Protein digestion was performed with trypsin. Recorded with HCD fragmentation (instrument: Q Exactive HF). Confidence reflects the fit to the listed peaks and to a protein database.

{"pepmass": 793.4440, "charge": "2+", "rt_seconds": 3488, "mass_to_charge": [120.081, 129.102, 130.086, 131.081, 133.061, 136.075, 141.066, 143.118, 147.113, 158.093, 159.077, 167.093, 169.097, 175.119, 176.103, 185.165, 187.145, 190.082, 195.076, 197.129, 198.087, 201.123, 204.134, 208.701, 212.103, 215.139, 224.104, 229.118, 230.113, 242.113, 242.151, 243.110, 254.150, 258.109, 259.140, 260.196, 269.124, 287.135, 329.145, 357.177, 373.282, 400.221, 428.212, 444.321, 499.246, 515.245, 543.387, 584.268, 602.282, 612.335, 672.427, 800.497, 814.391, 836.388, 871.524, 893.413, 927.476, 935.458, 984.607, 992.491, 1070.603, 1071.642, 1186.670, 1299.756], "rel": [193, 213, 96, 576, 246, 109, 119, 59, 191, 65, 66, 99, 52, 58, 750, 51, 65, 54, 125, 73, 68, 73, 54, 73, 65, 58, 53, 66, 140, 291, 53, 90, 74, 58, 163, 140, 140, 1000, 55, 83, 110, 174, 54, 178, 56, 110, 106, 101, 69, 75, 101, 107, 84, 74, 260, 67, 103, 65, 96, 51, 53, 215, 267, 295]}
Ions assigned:
147.113  y1
260.196  y2
373.282  y3
444.321  y4
543.387  y5
672.427  y6
800.497  y7
871.524  y8
984.607  y9
1071.642  y10
1186.670  y11
1299.756  y12
159.077  b1
287.135  b2
400.221  b3
515.245  b4
602.282  b5
129.102  y1-H2O
130.086  y1-NH3
269.124  b2-H2O
584.268  b5-H2O
131.081  a1
259.140  a2
201.123  internal SL
229.118  internal LD
230.113  internal QE-CO
242.151  internal QL
258.109  internal QE
329.145  internal AQE
357.177  internal QLD
428.212  internal AQEV
Best candidate: (+57.02)-TQLDSLAQEVALLK
Match confidence: 90%
Chemical formula: C69H120N18O24 | Theoretical neutral mass: 1584.8723 Da | Mass error: +0.7 ppm | Intensity explained: 60%